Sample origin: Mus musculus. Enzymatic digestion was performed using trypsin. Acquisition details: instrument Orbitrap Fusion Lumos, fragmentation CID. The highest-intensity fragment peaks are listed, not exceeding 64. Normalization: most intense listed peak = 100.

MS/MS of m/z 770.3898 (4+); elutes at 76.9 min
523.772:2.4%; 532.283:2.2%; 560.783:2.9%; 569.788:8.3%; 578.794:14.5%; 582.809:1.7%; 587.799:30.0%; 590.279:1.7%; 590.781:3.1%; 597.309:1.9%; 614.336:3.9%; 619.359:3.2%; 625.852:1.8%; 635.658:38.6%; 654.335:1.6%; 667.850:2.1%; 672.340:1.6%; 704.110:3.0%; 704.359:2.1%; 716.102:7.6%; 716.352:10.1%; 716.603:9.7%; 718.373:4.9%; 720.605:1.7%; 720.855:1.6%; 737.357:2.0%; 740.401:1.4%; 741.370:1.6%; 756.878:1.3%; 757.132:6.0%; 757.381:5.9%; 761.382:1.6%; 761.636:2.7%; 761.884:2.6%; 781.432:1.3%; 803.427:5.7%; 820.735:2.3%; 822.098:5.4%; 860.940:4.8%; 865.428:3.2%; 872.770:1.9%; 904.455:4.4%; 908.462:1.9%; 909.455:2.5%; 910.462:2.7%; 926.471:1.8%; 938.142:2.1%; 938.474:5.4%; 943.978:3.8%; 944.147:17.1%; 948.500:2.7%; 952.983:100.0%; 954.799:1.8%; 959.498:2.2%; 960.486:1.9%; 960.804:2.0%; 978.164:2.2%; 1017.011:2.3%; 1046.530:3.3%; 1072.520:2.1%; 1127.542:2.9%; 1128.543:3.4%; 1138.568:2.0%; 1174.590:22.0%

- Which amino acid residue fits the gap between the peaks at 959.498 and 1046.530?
  The distance between the peaks is 87.032, which fits the residue mass of serine (S), 87.032.

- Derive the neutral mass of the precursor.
  3077.530 Da, calculated as (m/z − 1.00728) × 4.

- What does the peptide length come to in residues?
  It has 28 residues.

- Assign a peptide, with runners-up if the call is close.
  FTTIRPNESQPSDGITGLYFLSGAVHDR
Confidence in the match: very high

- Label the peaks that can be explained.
  m/z 597.309: y5
m/z 654.335: y6
m/z 741.370: y7
m/z 667.850: y12^2
m/z 718.373: y13^2
m/z 803.427: y15^2
m/z 860.940: y16^2
m/z 904.455: y17^2
m/z 952.983: y18^2
m/z 635.658: y18^3
m/z 1017.011: y19^2
m/z 820.735: y23^3
m/z 872.770: y24^3
m/z 910.462: y25^3
m/z 944.147: y26^3
m/z 619.359: b5
m/z 959.498: b8
m/z 1046.530: b9
m/z 523.772: b9^2
m/z 1174.590: b10
m/z 587.799: b10^2
m/z 737.357: b13^2
m/z 943.978: y18-H2O^2
m/z 578.794: b10-H2O^2

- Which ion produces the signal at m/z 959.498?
  m/z 959.498 is identified as b8, representing the first 8 residues (FTTIRPNE), charge 1+.

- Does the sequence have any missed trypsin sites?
  None present.